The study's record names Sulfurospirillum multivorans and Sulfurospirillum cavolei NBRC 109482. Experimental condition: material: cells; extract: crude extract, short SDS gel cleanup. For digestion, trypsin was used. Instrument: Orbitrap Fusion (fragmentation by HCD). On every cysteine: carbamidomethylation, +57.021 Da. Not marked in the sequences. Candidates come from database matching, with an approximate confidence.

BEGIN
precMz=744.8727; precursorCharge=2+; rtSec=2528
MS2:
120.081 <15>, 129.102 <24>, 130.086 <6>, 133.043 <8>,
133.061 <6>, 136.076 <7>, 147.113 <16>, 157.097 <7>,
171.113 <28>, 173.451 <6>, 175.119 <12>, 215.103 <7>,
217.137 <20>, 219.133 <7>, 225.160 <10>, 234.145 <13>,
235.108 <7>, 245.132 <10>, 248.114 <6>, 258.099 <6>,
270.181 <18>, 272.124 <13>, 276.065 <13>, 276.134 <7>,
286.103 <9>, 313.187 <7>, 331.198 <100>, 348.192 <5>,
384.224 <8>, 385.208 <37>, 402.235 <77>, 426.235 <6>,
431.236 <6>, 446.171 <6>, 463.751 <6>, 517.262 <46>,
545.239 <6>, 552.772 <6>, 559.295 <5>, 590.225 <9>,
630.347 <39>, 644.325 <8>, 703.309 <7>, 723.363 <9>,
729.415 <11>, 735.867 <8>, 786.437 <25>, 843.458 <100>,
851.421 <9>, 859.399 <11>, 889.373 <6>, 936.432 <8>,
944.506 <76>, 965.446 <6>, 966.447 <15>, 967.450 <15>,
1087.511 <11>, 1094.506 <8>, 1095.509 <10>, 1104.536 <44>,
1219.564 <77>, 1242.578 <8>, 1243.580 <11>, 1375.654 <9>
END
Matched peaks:
147.113 y1 +K
234.145 y2 +S
331.198 y3 +P
402.235 y4 +A
517.262 y5 +D
630.347 y6 +I
729.415 y7 +V
786.437 y8 +G
843.458 y9 +G
944.506 y10 +T
1104.536 y11 +C
552.772 y11++
1219.564 y12 +D
1375.654 y14 +GV
171.113 b2 +LG
270.181 b3 +V
385.208 b4 +D
545.239 b5 +C
703.309 b7 +TG
859.399 b9 +GV
1087.511 b11 +ID
129.102 y1-H2O
130.086 y1-NH3
313.187 y3-H2O
384.224 y4-H2O
463.751 y10-H2O++
735.867 p-H2O++
157.097 internal GV
215.103 internal VD
272.124 internal GVD
276.065 internal DC
133.043 imm(C(cam))
Best hit: LGVDCTGGVIDAPSK
Estimated confidence: high, 99%
Other contenders: n/a
Mods: only the fixed ones
Chemical formula: C62H105N17O23S
Calculated monoisotopic mass: 1487.7290 Da
Precursor error: +1.2 ppm
Bond coverage: 14 of 14
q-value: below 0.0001
Protein match: UbiD family protein (SMUL_1901, A0AA86AM25)
Location: 441-455
Neutral mass: 1487.731 Da
Order not fixed by the main ion series: none